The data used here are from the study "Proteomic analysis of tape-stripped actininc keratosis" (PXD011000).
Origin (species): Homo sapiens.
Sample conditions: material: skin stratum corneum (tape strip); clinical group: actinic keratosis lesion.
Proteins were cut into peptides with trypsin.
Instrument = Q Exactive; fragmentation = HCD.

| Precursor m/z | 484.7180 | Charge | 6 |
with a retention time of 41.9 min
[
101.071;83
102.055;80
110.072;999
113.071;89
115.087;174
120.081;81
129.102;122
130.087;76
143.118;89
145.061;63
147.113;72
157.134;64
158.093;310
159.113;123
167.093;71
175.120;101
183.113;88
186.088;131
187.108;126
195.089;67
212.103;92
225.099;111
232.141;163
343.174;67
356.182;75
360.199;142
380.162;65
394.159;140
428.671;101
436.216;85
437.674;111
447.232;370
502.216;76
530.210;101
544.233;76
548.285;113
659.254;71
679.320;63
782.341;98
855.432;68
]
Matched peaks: 175.120 -> y1 +R | 232.141 -> y2 +G | 360.199 -> y3 +Q | 447.232 -> y4 +S | 548.285 -> y5 +T | 530.210 -> b5 | 659.254 -> b6 +E | 394.159 -> b7++ +Q | 437.674 -> b8++ +S | 158.093 -> y1-NH3 | 343.174 -> y3-NH3 | 428.671 -> b8-H2O++ | 502.216 -> a5 | 145.061 -> int(GS) | 159.113 -> int(SV-CO) | 167.093 -> int(GH-CO) | 186.088 -> int(QG) | 187.108 -> int(SV) | 195.089 -> int(GH) | 225.099 -> int(SH) | 101.071 -> imm Q | 102.055 -> imm E | 110.072 -> imm H
Possible peptides:
  [Gln->pyro-Glu]-QGSHHEQSVDRSGHSGSHHSHTTSQGR (90%)
Modifications: cyclisation to pyroglutamate on the N-terminus
Theoretical neutral mass: 2902.2588 Da
Share of listed intensity explained: 72%
Backbone bonds with an ion: 9 of 26
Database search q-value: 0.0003
Source protein: Filaggrin (FLG, P20930)
Protein's organism: Homo sapiens
Measured neutral mass: 2902.264 Da